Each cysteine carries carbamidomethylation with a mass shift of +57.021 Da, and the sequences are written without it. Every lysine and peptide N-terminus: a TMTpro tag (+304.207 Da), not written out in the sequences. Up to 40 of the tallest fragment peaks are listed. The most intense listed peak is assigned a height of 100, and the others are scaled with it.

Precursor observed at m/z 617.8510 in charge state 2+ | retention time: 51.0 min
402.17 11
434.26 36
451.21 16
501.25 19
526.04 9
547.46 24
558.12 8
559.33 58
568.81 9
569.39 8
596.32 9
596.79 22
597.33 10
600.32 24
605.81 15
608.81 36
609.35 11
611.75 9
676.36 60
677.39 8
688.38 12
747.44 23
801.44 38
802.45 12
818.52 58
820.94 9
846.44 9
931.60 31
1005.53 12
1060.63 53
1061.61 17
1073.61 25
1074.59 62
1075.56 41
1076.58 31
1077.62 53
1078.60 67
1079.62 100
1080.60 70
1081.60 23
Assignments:
b3	676.36
y5	559.33
b5	818.52
b7	1060.63
y7	801.44
precursor-18(2+)	608.81
b1	434.26
b6	931.60
b2	547.46
b4	747.44
b7 iso1	1061.61
y7 iso1	802.45
y6	688.38
b3 iso1	677.39
Sequence: EIEAAIER - almost certain, 99%
Mods: only the fixed ones | Elemental formula: C47[13C]7H92N12[15N]2O18 | Calculated mass: 1233.6890 Da | Precursor mass error: -1.2 ppm | Matched intensity: 41% | Measured neutral mass: 1233.687 Da | Residues whose order the peaks leave open: none

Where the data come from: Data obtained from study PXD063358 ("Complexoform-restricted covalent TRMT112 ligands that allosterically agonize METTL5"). The sample is from Homo sapiens. Sample conditions: strain: Ramos; material: cells; extract: streptavidin enrichment of probe-labelled proteins (protein-directed ABPP); method: TMT multiplex, MS3, Orbitrap; multiplexed conditions: DMSO or competitors FWG-1A, FWG-1B, FWG-2A, FWG-2B (50 µM, 3 h) followed by alkyne probes FWG-3A, FWG-3B, FWG-4A, FWG-4B (10 µM, 1 h); fraction: 03. Protein digestion was performed with trypsin. Fragmentation type: CID. Low-resolution MS/MS; allow 0.5 m/z on fragment masses.